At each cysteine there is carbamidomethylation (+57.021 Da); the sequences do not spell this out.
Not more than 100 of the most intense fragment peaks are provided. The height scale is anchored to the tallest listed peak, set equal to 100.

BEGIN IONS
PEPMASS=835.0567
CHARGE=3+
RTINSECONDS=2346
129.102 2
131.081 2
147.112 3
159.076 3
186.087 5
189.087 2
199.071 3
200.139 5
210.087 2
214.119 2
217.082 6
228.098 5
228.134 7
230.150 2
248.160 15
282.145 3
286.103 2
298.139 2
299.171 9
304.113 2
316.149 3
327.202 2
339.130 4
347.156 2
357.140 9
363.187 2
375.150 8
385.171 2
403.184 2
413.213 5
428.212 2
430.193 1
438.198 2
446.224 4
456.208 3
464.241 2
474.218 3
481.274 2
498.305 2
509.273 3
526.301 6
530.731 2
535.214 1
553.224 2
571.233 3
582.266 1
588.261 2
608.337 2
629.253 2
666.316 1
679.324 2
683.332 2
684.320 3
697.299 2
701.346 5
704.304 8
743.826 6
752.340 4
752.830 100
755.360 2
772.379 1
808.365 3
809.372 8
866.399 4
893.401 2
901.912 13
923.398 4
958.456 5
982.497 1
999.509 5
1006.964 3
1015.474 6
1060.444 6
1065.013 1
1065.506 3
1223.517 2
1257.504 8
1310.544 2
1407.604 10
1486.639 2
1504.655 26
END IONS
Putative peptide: ASSEVNLANLPPSYHN(+0.98)ETNTDTK
Estimated confidence: firm, 99%
Could also be: n/a
Modified residues: deamidation on N16
Formula: C105H163N29O42
Calculated monoisotopic mass: 2502.1510 Da
Matched intensity: 88%
Order not fixed by the main ion series: A1-S2, S3-E4, T18-T20
Peaks accounted for:
y1 147.112
y2 248.160
y3 363.187
y6 679.324
y7 808.365
y8 923.398
y9 1060.444
y9++ 530.731
y10 1223.517
y11 1310.544
y12 1407.604
y12++ 704.304
y13 1504.655
y13++ 752.830
y14++ 809.372
y15++ 866.399
y16++ 901.912
y17++ 958.456
y18++ 1015.474
y19++ 1065.013
b2 159.076
b4 375.150
b5 474.218
b6 588.261
b7 701.346
b8 772.379
b10 999.509
y1-H2O 129.102
y2-H2O 230.150
y4-H2O 446.224
y13-H2O 1486.639
y13-H2O++ 743.826
y16-NH3++ 893.401
y18-NH3++ 1006.964
b3-H2O 228.098
b4-H2O 357.140
b5-H2O 456.208
b6-NH3 571.233
b7-H2O 683.332
b7-NH3 684.320
b8-NH3 755.360
a2 131.081
a4 347.156
internal AN 186.087
internal SE-CO 189.087
internal SE-H2O 199.071
internal NL-CO 200.139
internal VN 214.119
internal SE 217.082
internal NL 228.134
internal PPS 282.145
internal SSE-H2O 286.103
internal SEV-H2O 298.139
internal NLA 299.171
internal SSE 304.113
internal SEV 316.149
internal VNL 327.202
internal SSEV 403.184
internal NLAN 413.213
internal SEVN 430.193
internal PPSYH 582.266
y19++ isotope 1065.506

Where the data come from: Biological source: Homo sapiens. The enzyme used for digestion was trypsin. Which fragmentation method? HCD.